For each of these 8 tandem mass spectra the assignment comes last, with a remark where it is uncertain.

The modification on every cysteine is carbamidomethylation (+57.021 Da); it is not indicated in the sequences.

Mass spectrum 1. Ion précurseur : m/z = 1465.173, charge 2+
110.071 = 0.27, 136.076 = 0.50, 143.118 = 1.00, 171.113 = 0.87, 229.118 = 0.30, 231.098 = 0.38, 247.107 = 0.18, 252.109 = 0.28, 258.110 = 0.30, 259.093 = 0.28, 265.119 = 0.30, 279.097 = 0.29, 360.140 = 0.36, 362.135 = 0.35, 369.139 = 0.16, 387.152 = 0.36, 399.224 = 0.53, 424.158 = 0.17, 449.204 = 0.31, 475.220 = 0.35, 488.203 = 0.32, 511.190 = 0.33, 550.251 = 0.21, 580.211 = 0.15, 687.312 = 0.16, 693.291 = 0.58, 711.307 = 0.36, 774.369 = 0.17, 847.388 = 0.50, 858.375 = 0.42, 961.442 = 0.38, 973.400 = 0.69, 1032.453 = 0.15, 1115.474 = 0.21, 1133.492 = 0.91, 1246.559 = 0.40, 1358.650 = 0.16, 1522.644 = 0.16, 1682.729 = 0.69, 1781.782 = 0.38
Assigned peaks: y8 (847.388); y9 +N (961.442); y11 +GD (1133.492); y12 +I (1246.559); y16 (1682.729); y17 +V (1781.782); b2 +GI (171.113); b4 +LD (399.224); y3-H2O (258.110); y11-H2O (1115.474); b7-H2O (774.369); b9-NH3 (1032.453); a2 (143.118); internal-LD (229.118); internal-TE (231.098); internal-YT-H2O (247.107); internal-NH (252.109); internal-EE (259.093); internal-YT (265.119); internal-DY (279.097); internal-TEE (360.140); internal-EEQ-H2O (369.139); internal-EEQ (387.152); internal-GDNH (424.158); Imm-H (110.071); Imm-Y (136.076)
Rank 1: GILDYTEEQVVSSDFIGDNHSSIFDAA
Confidence: 90%
PTMs: none
Elemental formula: C128H189N31O48
Share of listed intensity explained: 69%
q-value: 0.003

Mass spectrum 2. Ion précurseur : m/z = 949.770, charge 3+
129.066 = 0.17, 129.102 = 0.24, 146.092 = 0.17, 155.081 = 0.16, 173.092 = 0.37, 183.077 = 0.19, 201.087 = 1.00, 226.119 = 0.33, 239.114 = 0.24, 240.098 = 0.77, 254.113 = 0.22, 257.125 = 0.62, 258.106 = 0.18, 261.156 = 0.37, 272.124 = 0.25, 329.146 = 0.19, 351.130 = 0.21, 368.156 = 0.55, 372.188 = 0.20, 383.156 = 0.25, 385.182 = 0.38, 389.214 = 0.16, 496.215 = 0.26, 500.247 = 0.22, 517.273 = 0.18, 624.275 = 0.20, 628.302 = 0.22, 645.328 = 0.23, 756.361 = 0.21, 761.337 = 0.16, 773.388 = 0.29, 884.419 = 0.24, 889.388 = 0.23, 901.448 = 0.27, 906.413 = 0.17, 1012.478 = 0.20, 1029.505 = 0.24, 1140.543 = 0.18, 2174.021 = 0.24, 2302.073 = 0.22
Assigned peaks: y2 +NK (261.156); y3 +Q (389.214); y4 +Q (517.273); y5 +Q (645.328); y6 +Q (773.388); y7 +Q (901.448); y8 +Q (1029.505); b2 +EA (201.087); b3 +A (272.124); y1-H2O (129.102); y3-NH3 (372.188); y4-NH3 (500.247); y5-NH3 (628.302); y6-NH3 (756.361); y7-NH3 (884.419); y8-NH3 (1012.478); y9-NH3 (1140.543); y17-NH3 (2174.021); y18-NH3 (2302.073); b2-H2O (183.077); b3-H2O (254.113); b4-H2O (383.156); a2 (173.092); internal-EQ-H2O (240.098); internal-QQ (257.125); internal-EQ (258.106); internal-AEQ (329.146); internal-QQQ (385.182)
Rank 1: EAAEQQQQQHQQQQQQQQQQQNK
Confidence: 90%
PTMs: none
Elemental formula: C112H179N43O45
Share of listed intensity explained: 74%
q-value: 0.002

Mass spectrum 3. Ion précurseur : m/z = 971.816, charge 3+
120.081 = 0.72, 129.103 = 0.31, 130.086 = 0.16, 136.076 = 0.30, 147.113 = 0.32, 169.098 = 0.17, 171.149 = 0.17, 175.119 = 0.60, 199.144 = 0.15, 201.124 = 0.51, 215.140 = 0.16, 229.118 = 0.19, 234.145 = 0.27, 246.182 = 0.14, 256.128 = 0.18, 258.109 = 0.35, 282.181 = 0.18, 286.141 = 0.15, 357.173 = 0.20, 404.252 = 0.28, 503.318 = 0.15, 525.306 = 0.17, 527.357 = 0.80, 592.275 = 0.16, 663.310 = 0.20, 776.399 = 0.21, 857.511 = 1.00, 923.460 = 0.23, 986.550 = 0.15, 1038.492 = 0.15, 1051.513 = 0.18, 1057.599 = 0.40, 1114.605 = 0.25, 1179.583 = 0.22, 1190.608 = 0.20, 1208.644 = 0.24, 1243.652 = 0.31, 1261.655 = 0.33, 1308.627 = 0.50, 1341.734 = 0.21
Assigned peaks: y1 +K (147.113); y2 +S (234.145); y4 +AV (404.252); y5 +V (503.318); y9 (857.511); y10 +E (986.550); y11 +A (1057.599); y12 +G (1114.605); y13 +E (1243.652); b9 (1038.492); y1-H2O (129.103); y1-NH3 (130.086); internal-PGT (256.128); internal-EGA (258.109); internal-VEG (286.141); internal-PGTVVA (525.306); internal-PN(deam)LHE (592.275); internal-PN(deam)LHEA (663.310); Imm-F (120.081)
Rank 1: FDPN(deam)LHEALFQQEVEGAEPGTVVAVSK isolated at M+1
Confidence: 90%
PTMs: deamidation on N4
Elemental formula: C130H198N32O44
Share of listed intensity explained: 49%

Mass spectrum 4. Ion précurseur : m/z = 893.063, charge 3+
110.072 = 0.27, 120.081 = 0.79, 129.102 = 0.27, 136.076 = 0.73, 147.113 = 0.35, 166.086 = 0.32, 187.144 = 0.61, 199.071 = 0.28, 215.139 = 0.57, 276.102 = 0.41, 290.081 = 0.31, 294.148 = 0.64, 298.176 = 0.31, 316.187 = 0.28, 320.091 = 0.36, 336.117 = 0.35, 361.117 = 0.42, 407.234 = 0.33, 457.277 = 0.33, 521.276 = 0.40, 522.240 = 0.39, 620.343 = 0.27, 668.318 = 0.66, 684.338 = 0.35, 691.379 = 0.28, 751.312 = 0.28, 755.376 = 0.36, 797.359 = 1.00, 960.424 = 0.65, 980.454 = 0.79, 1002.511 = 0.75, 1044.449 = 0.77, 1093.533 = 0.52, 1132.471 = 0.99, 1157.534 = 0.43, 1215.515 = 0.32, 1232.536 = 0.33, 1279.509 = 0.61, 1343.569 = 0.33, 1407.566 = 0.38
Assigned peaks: y1 +K (147.113); y2 +M(ox) (294.148); y3 +L (407.234); y4 +N (521.276); y5 +Y (684.338); y6 +A (755.376); y8 +CE (1044.449); y9 +I (1157.534); b11 (1279.509); b12 +Q (1407.566); y1-H2O (129.102); y4-CH4SO (457.277); y5-CH4SO (620.343); y6-CH4SO (691.379); y8-CH4SO (980.454); y9-CH4SO (1093.533); internal-YGD (336.117); internal-CEA (361.117); Imm-H (110.072); Imm-Y (136.076)
Rank 1: M(diox)VHNGIEYGDMQLICEAYNLM(ox)K
Confidence: 30%
Next best: MVHNGIEYGDM(diox)QLICEAYNLM(ox)K (confidence 10%)
The site of the modification is ambiguous.

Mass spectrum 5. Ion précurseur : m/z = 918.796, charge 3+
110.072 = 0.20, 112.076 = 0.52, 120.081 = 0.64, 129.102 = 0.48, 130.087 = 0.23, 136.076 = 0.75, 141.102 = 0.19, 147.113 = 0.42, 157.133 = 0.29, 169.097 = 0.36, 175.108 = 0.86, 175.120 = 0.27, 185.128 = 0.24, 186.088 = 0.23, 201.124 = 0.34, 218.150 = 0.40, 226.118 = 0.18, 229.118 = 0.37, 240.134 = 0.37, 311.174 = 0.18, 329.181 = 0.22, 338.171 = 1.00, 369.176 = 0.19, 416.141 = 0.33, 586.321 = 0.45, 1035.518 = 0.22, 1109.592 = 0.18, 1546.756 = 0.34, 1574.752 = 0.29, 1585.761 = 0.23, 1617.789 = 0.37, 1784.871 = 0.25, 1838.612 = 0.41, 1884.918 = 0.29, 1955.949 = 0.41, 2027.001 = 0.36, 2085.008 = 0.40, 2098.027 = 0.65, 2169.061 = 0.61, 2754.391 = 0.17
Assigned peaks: -
Rank 1: no confident match

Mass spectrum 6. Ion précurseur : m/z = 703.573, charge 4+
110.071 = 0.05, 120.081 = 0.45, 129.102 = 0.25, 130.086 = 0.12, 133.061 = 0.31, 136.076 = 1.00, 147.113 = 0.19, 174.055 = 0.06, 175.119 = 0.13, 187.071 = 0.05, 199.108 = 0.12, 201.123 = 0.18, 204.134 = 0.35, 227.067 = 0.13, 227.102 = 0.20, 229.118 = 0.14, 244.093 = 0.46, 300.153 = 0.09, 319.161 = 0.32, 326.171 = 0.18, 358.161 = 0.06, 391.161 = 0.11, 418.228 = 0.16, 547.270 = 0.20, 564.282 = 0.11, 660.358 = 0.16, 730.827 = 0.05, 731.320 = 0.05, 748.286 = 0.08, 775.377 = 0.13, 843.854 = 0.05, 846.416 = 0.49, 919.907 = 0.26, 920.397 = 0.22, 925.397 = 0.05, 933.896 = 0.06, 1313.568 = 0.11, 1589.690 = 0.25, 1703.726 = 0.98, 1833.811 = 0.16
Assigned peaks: y1 +K (147.113); y2 +G (204.134); y3 +D (319.161); y4 +V (418.228); y5 +E (547.270); y6 +I (660.358); y7 +D (775.377); y8 +A (846.416); b2 +DQ (244.093); b3 +F (391.161); b11 (1313.568); b13 +FE (1589.690); b14 +N (1703.726); y1-H2O (129.102); y1-NH3 (130.086); b2-NH3 (227.067); internal-AD (187.071); internal-PT (199.108); internal-TV (201.123); internal-DI (229.118); internal-ADI (300.153); internal-DIE (358.161); Imm-F (120.081); Imm-Y (136.076)
Rank 1: DQFPEVYVPTVFENYVADIEVDGK plus a calcium ion in place of two protons (+37.947 Da), site not determined
Confidence: 90%

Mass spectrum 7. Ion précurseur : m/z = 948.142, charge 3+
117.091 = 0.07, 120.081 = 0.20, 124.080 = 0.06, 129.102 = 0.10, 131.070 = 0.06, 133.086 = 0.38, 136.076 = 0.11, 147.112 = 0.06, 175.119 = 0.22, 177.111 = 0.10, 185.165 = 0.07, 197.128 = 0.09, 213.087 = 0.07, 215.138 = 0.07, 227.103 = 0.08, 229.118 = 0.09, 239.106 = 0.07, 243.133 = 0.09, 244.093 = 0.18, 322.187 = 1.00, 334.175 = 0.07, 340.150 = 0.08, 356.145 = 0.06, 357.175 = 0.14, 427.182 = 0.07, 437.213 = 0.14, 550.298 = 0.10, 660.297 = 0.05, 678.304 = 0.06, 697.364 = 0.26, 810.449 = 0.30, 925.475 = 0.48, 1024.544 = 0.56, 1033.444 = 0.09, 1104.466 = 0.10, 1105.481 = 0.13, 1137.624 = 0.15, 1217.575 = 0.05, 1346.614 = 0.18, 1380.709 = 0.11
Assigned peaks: y1 +R (175.119); y2 +F (322.187); y3 +D (437.213); y4 +I (550.298); y5 +F (697.364); y6 +L (810.449); y7 +D (925.475); y8 +V (1024.544); y9 +L (1137.624); y11 +DQ (1380.709); b3 +YGL (334.175); b7 (678.304); b10 +PEE (1033.444); b12 +AL (1217.575); b13 +E (1346.614); b7-H2O (660.297); internal-LE-CO (215.138); internal-PE (227.103); internal-ID (229.118); internal-LE (243.133); internal-DQ (244.093); internal-PEE (356.145); internal-IDQ (357.175); internal-PEEA (427.182); Imm-F (120.081); Imm-Y (136.076)
Rank 1: YGLAGDTPEEALEIDQLVDLFIDFR isolated at M+3
Confidence: 99%
PTMs: none
Elemental formula: C129H195N29O43
Share of listed intensity explained: 77%
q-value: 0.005

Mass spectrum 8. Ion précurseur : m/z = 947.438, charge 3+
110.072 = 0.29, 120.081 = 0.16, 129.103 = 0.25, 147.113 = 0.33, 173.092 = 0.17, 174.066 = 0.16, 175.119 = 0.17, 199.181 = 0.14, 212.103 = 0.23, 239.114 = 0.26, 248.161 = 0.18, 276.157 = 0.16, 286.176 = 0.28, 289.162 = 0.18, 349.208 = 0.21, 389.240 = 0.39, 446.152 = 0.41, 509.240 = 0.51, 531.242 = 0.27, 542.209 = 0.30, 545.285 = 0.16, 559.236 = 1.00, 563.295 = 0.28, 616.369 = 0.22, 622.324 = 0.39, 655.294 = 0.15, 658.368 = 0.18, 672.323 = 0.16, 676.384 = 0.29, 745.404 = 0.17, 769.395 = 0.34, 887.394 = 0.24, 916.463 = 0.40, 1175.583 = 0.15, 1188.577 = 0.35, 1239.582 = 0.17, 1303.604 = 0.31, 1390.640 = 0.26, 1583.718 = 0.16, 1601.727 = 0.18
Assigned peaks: y1 +K (147.113); y2 +T (248.161); y3 +T (349.208); y4 +C (509.240); y5 +L (622.324); y6 +F (769.395); y7 +F (916.463); y10 +GSQ (1188.577); y11 +N(deam) (1303.604); y12 +S (1390.640); y14 +PN (1601.727); b2 +HT (239.114); b6 (563.295); b7 +L (676.384); b13 (1239.582); y1-H2O (129.103); y14-H2O (1583.718); b6-H2O (545.285); b7-H2O (658.368); b8-H2O (745.404); b13-CH4SO (1175.583); internal-PN (212.103); Imm-H (110.072); Imm-F (120.081)
Rank 1: HTGPGILSM(ox)ANSGPNSN(deam)GSQFFLCTTK
Confidence: 90%
PTMs: oxidation on M9 and deamidation on N17
Elemental formula: C120H186N34O42S2
Share of listed intensity explained: 58%

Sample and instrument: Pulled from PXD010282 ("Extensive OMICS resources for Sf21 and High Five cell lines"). Organisms in this study: Spodoptera frugiperda and Trichoplusia ni. Enzyme used for proteolysis: trypsin. Fragments with a clear isotope pattern were recalculated as singly charged ions.